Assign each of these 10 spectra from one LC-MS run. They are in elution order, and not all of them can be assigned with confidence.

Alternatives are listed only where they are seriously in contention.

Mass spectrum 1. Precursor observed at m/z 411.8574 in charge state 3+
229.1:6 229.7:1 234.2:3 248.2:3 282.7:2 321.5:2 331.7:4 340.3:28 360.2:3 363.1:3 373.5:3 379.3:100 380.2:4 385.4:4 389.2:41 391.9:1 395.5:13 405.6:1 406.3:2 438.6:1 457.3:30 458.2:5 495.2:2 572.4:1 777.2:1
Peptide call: [TMT6plex]-QHS[Phospho]DPGGAR (99%)
Calculated monoisotopic mass: 1232.5502 Da; Precursor error: +0.1 ppm; Source protein: Voltage-dependent calcium channel beta subunit-associated regulatory protein (Cbarp, Q66L44); Protein positions: 582-590; Neutral mass: 1232.550 Da
What each peak is:
b_2²⁺: 248.2
y_7-H3PO4²⁺: 321.5
b_3²⁺: 331.7
b_4-H3PO4²⁺: 340.3
y_4: 360.2
precursor-H3PO4³⁺: 379.3
b_4²⁺: 389.2
y_5: 457.3
y_5 iso1: 458.2

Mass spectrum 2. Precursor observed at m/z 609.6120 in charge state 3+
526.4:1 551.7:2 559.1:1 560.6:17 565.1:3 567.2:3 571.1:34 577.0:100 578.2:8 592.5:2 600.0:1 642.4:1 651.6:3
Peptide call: [TMT6plex]-GTLGS[Phospho]SGSSGGSHPSSR (15%) / [TMT6plex]-GTLGSSGSSGGSHPSS[Phospho]R (10%) / [TMT6plex]-GTLGSSGSSGGSHPS[Phospho]SR (10%) / [TMT6plex]-GT[Phospho]LGSSGSSGGSHPSSR (5%) / something unlisted (60%)
Neutral mass: 1825.814 Da
What each peak is (top candidate):
precursor-H3PO4³⁺: 577.0

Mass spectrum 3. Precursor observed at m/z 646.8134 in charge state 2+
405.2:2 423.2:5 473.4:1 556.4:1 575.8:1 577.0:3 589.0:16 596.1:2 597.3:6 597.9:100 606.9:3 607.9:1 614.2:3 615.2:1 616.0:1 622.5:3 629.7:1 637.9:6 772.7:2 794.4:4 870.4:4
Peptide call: [TMT6plex]-SRT[Phospho]TDTFR (55%) / [TMT6plex]-SRTT[Phospho]DTFR (15%) / [TMT6plex]-S[Phospho]RTTDTFR (15%)
Source protein: Protein piccolo (Pclo, Q9QYX7); Protein positions: 110-117; Neutral mass: 1291.612 Da
What each peak is (top candidate):
y_3: 423.2
b_3-H3PO4: 556.4
precursor-H3PO4²⁺: 597.9
y_5-NH3: 622.5
precursor-H2O²⁺: 637.9
b_5: 870.4

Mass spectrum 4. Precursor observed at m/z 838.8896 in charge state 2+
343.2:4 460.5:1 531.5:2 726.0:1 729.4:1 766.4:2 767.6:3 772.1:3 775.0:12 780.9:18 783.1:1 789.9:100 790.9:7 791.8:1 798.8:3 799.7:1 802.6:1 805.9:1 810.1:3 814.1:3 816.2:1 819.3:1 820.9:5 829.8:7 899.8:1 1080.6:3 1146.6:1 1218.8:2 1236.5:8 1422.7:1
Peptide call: [TMT6plex]-ETAPTSTYSS[Phospho]PAR (80%) / [TMT6plex]-ETAPTSTYS[Phospho]SPAR (15%)
Source protein: Heat shock 70 kDa protein 12A (Hspa12a, Q8K0U4); Protein positions: 15-27; Neutral mass: 1675.765 Da
What each peak is (top candidate):
y_3: 343.2
b_3: 531.5
b_5: 729.4
precursor-H3PO4²⁺: 789.9
precursor-H2O²⁺: 829.8
b_8: 1080.6
b_10-H3PO4: 1236.5

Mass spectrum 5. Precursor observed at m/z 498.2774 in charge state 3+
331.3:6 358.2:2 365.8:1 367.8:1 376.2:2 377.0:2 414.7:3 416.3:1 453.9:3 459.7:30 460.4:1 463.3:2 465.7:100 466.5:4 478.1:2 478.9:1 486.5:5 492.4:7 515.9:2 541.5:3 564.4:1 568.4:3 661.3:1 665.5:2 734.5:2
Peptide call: [TMT6plex]-QPPIS[Phospho]PTSK[TMT6plex] (99%)
Calculated monoisotopic mass: 1491.8104 Da; Precursor error: -0.0 ppm; Source protein: Ankyrin-2 (Ank2, Q8C8R3); Protein positions: 1932-1940; Neutral mass: 1491.810 Da
What each peak is:
y_4²⁺: 331.3
y_1: 376.2
y_5²⁺: 414.7
y_2: 463.3
precursor-H3PO4³⁺: 465.7
precursor-H2O³⁺: 492.4
y_8²⁺: 568.4
b_4: 665.5
b_5-H3PO4: 734.5

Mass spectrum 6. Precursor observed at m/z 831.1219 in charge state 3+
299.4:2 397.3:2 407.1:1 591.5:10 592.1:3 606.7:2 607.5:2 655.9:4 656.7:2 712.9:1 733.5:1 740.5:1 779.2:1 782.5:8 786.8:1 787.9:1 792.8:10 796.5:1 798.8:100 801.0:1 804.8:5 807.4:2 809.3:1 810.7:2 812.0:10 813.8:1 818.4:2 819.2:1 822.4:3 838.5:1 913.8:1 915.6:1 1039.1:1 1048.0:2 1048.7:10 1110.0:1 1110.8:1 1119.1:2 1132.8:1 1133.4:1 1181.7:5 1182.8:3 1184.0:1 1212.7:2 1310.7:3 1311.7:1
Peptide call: [TMT6plex]-S[Phospho]PTAGDK[TMT6plex]DGPTLPSK[TMT6plex]PR (90%)
Calculated monoisotopic mass: 2490.3452 Da; Precursor error: -0.5 ppm; Source protein: Sodium/potassium/calcium exchanger 2 (Slc24a2, Q8BUN9); Protein positions: 312-328; Neutral mass: 2490.344 Da
What each peak is:
y_9²⁺: 591.5
b_8-H3PO4²⁺: 606.7
b_8²⁺: 655.9
precursor-H3PO4³⁺: 798.8
y_9: 1181.7
y_9 iso1: 1182.8
b_8-H3PO4: 1212.7
b_8: 1310.7
b_8 iso1: 1311.7

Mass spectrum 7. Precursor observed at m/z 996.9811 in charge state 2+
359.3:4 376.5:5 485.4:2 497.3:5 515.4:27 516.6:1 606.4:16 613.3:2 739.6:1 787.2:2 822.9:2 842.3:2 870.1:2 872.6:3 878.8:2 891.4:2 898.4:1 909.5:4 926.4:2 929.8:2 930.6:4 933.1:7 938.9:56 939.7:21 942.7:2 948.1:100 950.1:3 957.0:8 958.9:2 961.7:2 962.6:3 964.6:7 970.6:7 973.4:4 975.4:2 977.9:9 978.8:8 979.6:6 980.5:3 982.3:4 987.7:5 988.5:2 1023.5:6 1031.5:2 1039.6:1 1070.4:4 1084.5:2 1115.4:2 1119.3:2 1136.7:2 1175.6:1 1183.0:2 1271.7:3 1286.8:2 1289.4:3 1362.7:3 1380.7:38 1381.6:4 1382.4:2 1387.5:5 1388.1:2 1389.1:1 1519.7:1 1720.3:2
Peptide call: [TMT6plex]-ESS[Phospho]PFINSTDTEK[TMT6plex] (85%) / [TMT6plex]-ES[Phospho]SPFINSTDTEK[TMT6plex] (10%)
Calculated monoisotopic mass: 1991.9495 Da; Precursor error: -0.9 ppm; Source protein: Solute carrier family 12 member 5 (Slc12a5, Q91V14); Protein positions: 47-59; Neutral mass: 1991.948 Da
What each peak is (top candidate):
y_1: 376.5
b_3-H3PO4: 515.4
b_3-H3PO4 iso1: 516.6
y_3: 606.4
b_3: 613.3
b_6-H3PO4: 872.6
y_6: 909.5
precursor-H3PO4²⁺: 948.1
b_6: 970.6
y_7: 1023.5
b_7: 1084.5
y_8: 1136.7
b_10-H3PO4: 1289.4
y_10-H2O: 1362.7
y_10: 1380.7
y_10 iso1: 1381.6
b_10: 1387.5
b_12-H3PO4: 1519.7

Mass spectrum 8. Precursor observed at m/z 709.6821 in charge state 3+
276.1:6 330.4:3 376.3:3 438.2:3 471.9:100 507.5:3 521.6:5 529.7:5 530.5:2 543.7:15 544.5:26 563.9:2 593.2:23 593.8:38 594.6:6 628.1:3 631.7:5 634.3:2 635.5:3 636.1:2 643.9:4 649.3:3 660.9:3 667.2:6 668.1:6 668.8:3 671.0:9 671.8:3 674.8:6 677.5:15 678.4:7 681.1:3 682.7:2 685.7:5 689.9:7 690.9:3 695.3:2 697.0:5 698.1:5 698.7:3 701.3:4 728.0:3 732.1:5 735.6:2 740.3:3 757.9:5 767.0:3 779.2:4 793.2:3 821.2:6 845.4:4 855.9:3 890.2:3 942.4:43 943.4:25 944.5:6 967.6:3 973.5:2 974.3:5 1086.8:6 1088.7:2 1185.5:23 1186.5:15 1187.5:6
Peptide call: [TMT6plex]-YLTAS[Phospho]QLVPPDNQDTR (75%) / [TMT6plex]-YLT[Phospho]ASQLVPPDNQDTR (15%) / something unlisted (10%)
Source protein: Phosphatidylinositol 4-kinase alpha (Pi4ka, E9Q3L2); Protein positions: 1423-1438; Neutral mass: 2126.024 Da
What each peak is (top candidate):
y_2: 276.1
y_8²⁺: 471.9
b_8-H3PO4²⁺: 544.5
b_8²⁺ or b_9-H3PO4²⁺: 593.2
precursor-H3PO4³⁺: 677.5
y_8: 942.4
y_8 iso1: 943.4
b_6: 973.5
b_8: 1185.5
b_8 iso1: 1186.5

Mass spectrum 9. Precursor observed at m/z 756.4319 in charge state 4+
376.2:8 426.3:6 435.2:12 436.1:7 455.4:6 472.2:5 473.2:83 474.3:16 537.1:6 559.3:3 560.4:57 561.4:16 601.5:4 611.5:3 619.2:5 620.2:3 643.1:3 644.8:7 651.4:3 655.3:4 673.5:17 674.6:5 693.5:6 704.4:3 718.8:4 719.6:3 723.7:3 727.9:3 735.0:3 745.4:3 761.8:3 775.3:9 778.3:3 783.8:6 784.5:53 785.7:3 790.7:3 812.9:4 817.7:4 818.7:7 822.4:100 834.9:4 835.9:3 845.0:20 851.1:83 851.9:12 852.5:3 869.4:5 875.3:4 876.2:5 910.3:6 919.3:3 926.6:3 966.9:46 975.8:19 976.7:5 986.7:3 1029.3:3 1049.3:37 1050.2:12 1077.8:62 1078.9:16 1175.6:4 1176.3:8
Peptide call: [TMT6plex]-IEK[TMT6plex]LPSISDLDS[Phospho]IFGPVLSPK[TMT6plex] (45%) / [TMT6plex]-IEK[TMT6plex]LPS[Phospho]ISDLDSIFGPVLSPK[TMT6plex] (30%) / [TMT6plex]-IEK[TMT6plex]LPSIS[Phospho]DLDSIFGPVLSPK[TMT6plex] (25%)
Source protein: SH3-containing GRB2-like protein 3-interacting protein 1 (Sgip1, Q8VD37); Protein positions: 282-302; Neutral mass: 3021.698 Da
What each peak is (top candidate):
y_1: 376.2
y_6²⁺: 435.2
y_2: 473.2
y_2 iso1: 474.3
y_3: 560.4
y_3 iso1: 561.4
y_4: 673.5
y_4 iso1: 674.6
y_11²⁺: 735.0
y_19³⁺: 851.1
y_6: 869.4
b_13²⁺: 975.8
b_14²⁺: 1049.3
b_15²⁺: 1077.8

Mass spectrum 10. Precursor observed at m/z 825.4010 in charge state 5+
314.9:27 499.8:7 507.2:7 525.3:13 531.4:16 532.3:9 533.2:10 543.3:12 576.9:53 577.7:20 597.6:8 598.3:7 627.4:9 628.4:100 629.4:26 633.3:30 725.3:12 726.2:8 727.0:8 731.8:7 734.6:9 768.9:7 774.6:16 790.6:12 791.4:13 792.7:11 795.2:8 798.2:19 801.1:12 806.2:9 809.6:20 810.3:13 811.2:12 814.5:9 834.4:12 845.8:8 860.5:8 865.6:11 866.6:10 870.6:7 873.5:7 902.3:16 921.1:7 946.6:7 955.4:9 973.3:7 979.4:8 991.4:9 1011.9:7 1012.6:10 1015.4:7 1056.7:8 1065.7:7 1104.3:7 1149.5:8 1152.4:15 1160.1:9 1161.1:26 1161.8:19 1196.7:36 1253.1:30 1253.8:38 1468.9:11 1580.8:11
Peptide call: [TMT6plex]-TLYEEAEEASDISQQVANLAIS[Phospho]PTTPGPSWPGDALR (75%) / [TMT6plex]-TLYEEAEEASDISQQVANLAISPTT[Phospho]PGPSWPGDALR (5%) / [TMT6plex]-TLYEEAEEASDISQQVANLAISPT[Phospho]TPGPSWPGDALR (5%)
Source protein: Neurochondrin (Ncdn, Q9Z0E0); Protein positions: 427-462; Neutral mass: 4121.969 Da
What each peak is (top candidate):
y_6²⁺: 314.9
y_9²⁺: 499.8
y_5: 531.4
y_11²⁺: 576.9
y_12²⁺: 627.4
y_6: 628.4
y_6 iso1: 629.4
b_9²⁺: 633.3
b_11²⁺: 734.6
precursor-H3PO4⁵⁺: 806.2
y_7: 814.5
b_5: 865.6
y_19²⁺: 1015.4
b_7: 1065.7
y_11 or b_19-H2O²⁺: 1152.4
b_19²⁺: 1161.1
b_20²⁺: 1196.7
b_21²⁺: 1253.1
y_12: 1253.8
b_12: 1580.8

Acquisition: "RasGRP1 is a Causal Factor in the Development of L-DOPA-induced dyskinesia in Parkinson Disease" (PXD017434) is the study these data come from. The sample is from Mus musculus. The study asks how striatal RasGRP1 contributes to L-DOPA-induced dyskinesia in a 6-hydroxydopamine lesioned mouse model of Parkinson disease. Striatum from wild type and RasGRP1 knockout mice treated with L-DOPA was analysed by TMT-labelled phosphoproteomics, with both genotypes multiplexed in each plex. Digestion enzyme: trypsin. Which instrument and fragmentation? Orbitrap Fusion and CID. Fragment m/z values are accurate only to about 0.5.